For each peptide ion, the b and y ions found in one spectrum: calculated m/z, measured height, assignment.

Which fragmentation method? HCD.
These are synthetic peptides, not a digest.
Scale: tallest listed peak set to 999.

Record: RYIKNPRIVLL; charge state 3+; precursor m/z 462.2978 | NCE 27
132.102 / 450 <y1>
245.186 / 150 <y2>
320.172 / 20 <b2>
338.200 / 80 <b5^2+>
355.750 / 10 <y6^2+>
433.256 / 50 <b3>
464.777 / 70 <b7^2+>
521.319 / 110 <b8^2+>
561.351 / 80 <b4>
570.854 / 819 <b9^2+>
627.396 / 999 <b10^2+>
675.394 / 10 <b5>
710.492 / 90 <y6>
824.535 / 20 <y7>

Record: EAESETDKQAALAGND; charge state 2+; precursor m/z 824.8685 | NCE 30
134.045 / 41 <y1>
201.087 / 418 <b2>
248.088 / 999 <y2>
305.109 / 683 <y3>
330.130 / 275 <b3>
376.146 / 938 <y4>
417.162 / 82 <b4>
445.691 / 20 <b8^2+>
489.230 / 367 <y5>
509.720 / 102 <b9^2+>
545.238 / 347 <b10^2+>
546.204 / 153 <b5>
560.267 / 143 <y6>
580.757 / 408 <b11^2+>
631.305 / 61 <y7>
637.299 / 112 <b12^2+>
647.252 / 92 <b6>
672.818 / 31 <b13^2+>
759.363 / 41 <y8>
760.347 / 92 <y15^2+>
762.279 / 143 <b7>
887.458 / 92 <y9>
890.374 / 122 <b8>
1002.485 / 112 <y10>
1018.432 / 224 <b9>
1089.469 / 347 <b10>
1103.533 / 173 <y11>
1160.507 / 673 <b11>
1232.575 / 92 <y12>
1273.591 / 336 <b12>
1319.607 / 163 <y13>
1344.628 / 194 <b13>
1401.649 / 82 <b14>
1448.650 / 31 <y14>

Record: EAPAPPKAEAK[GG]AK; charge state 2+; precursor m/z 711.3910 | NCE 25
147.113 / 20 <y1>
201.087 / 50 <b2>
218.150 / 50 <y2>
298.140 / 90 <b3>
369.177 / 120 <b4>
460.288 / 10 <y3>
466.230 / 30 <b5>
478.780 / 20 <y8^2+>
527.306 / 859 <y9^2+>
531.325 / 30 <y4>
562.825 / 20 <y10^2+>
611.351 / 999 <y11^2+>
638.338 / 20 <b12^2+>
646.870 / 150 <y12^2+>
660.367 / 10 <y5>
731.405 / 30 <y6>
891.457 / 10 <b9>
956.552 / 100 <y8>
1053.605 / 430 <y9>
1124.642 / 50 <y10>
1204.632 / 30 <b11>
1221.695 / 40 <y11>
1275.669 / 30 <b12>

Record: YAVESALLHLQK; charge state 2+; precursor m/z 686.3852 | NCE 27
147.113 / 140 <y1>
235.108 / 999 <b2>
275.171 / 110 <y2>
334.176 / 300 <b3>
388.255 / 170 <y3>
455.279 / 70 <y8^2+>
463.219 / 140 <b4>
519.801 / 110 <y9^2+>
525.314 / 370 <y4>
550.251 / 40 <b5>
569.335 / 809 <y10^2+>
604.854 / 280 <y11^2+>
613.332 / 20 <b11^2+>
621.288 / 60 <b6>
638.398 / 270 <y5>
734.372 / 60 <b7>
751.482 / 270 <y6>
822.520 / 250 <y7>
847.456 / 60 <b8>
909.552 / 739 <y8>
984.515 / 110 <b9>
1038.594 / 779 <y9>
1097.599 / 90 <b10>
1137.663 / 420 <y10>
1208.700 / 70 <y11>
1225.658 / 110 <b11>

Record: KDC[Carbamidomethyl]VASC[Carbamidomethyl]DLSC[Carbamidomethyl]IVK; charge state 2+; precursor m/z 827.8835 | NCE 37
147.113 / 742 <y1>
244.129 / 428 <b2>
246.181 / 784 <y2>
359.265 / 200 <y3>
404.160 / 371 <b3>
503.228 / 328 <b4>
519.296 / 414 <y4>
525.223 / 71 <b9^2+>
574.265 / 342 <b5>
606.328 / 485 <y5>
661.297 / 171 <b6>
719.412 / 400 <y6>
821.328 / 86 <b7>
834.439 / 185 <y7>
936.355 / 999 <b8>
994.470 / 257 <y8>
1049.439 / 285 <b9>
1081.502 / 671 <y9>
1136.471 / 257 <b10>
1152.539 / 956 <y10>
1251.607 / 214 <y11>
1296.502 / 243 <b11>
1409.586 / 57 <b12>

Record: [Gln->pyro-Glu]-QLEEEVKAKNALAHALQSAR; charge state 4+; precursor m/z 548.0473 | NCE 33
175.119 / 140 <y1>
225.123 / 470 <b2>
287.669 / 30 <y5^2+>
323.188 / 50 <y6^2+>
333.188 / 260 <y3>
354.166 / 400 <b3>
391.717 / 619 <y7^2+>
427.236 / 260 <y8^2+>
450.925 / 60 <y13^3+>
461.247 / 759 <y4>
483.209 / 90 <b4>
483.778 / 220 <y9^2+>
493.623 / 400 <y14^3+>
515.607 / 210 <b14^3+>
519.296 / 270 <y10^2+>
526.646 / 549 <y15^3+>
539.286 / 180 <b15^3+>
569.660 / 380 <y16^3+>
574.331 / 809 <y5>
576.318 / 569 <y11^2+>
612.251 / 120 <b5>
612.674 / 869 <y17^3+>
640.365 / 200 <y12^2+>
645.368 / 999 <y6>
655.689 / 589 <y18^3+>
675.884 / 470 <y13^2+>
704.378 / 40 <b13^2+>
739.931 / 260 <y14^2+>
772.907 / 100 <b14^2+>
782.427 / 330 <y7>
789.465 / 80 <y15^2+>
808.426 / 60 <b15^2+>
853.464 / 290 <y8>
910.452 / 70 <b8>
966.548 / 70 <y9>

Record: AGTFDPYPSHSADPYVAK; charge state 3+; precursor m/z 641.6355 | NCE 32
129.066 / 50 <b2>
147.113 / 90 <y1>
218.150 / 260 <y2>
230.114 / 160 <b3>
317.218 / 100 <y3>
492.209 / 50 <b5>
494.248 / 200 <y9^2+>
537.764 / 50 <y10^2+>
577.334 / 669 <y5>
586.291 / 999 <y11^2+>
667.822 / 190 <y12^2+>
692.361 / 50 <y6>
716.349 / 689 <y13^2+>
763.398 / 80 <y7>
773.862 / 230 <y14^2+>
847.396 / 50 <y15^2+>
850.430 / 200 <y8>
897.920 / 10 <y16^2+>
926.431 / 50 <y17^2+>
987.489 / 80 <y9>
1074.521 / 80 <y10>
1171.574 / 430 <y11>
1334.638 / 20 <y12>

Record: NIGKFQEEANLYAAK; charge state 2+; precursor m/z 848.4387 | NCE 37
147.113 / 669 <y1>
218.150 / 699 <y2>
228.134 / 999 <b2>
285.156 / 250 <b3>
289.187 / 749 <y3>
413.251 / 70 <b4>
452.250 / 699 <y4>
473.735 / 60 <b8^2+>
509.254 / 80 <b9^2+>
560.319 / 290 <b5>
565.334 / 230 <y5>
566.275 / 70 <b10^2+>
622.817 / 70 <b11^2+>
679.377 / 210 <y6>
688.378 / 70 <b6>
706.364 / 70 <y12^2+>
750.414 / 270 <y7>
817.420 / 90 <b7>
879.457 / 270 <y8>
946.463 / 90 <b8>
1008.500 / 350 <y9>
1017.500 / 270 <b9>
1131.543 / 230 <b10>
1136.558 / 190 <y10>
1244.627 / 70 <b11>
1283.627 / 380 <y11>
1468.743 / 120 <y13>